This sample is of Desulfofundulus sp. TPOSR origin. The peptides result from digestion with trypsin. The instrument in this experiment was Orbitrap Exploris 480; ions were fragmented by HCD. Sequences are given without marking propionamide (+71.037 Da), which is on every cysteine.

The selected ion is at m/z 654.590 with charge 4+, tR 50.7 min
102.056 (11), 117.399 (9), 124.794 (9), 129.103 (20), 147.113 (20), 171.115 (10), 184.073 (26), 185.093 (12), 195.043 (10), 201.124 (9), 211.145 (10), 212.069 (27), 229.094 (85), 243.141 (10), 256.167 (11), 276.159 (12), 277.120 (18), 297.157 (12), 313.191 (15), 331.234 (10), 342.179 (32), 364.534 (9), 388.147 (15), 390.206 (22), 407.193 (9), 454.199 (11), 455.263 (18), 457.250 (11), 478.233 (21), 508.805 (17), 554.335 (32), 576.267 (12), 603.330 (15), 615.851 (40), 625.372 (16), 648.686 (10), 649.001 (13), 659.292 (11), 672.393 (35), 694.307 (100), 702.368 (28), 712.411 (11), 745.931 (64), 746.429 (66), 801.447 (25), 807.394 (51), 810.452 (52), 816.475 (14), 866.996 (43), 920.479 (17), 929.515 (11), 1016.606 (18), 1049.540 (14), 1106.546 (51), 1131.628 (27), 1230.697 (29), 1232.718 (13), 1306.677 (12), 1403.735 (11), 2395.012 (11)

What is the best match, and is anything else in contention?
AAIAQVASISANDPSIGELISEAMEK [99%]

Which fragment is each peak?
147.113 y1, 276.159 y2, 407.193 y3, 478.233 y4, 694.307 y6, 807.394 y7, 920.479 y8, 1049.540 y9, 1106.546 y10, 1306.677 y12, 1403.735 y13, 702.368 y13^2+, 256.167 b3, 455.263 b5, 554.335 b6, 625.372 b7, 712.411 b8, 129.103 y1-18, 313.191 IAQ internal, 388.147 SAND internal, 102.056 Imm-E
Likely co-fragmented peptide: NNIEFIVDSLEKVEALK [z=3] - 229.094 b2, 331.234 y3, 342.179 b3, 1016.606 y9, 1131.628 y10, 1230.697 y11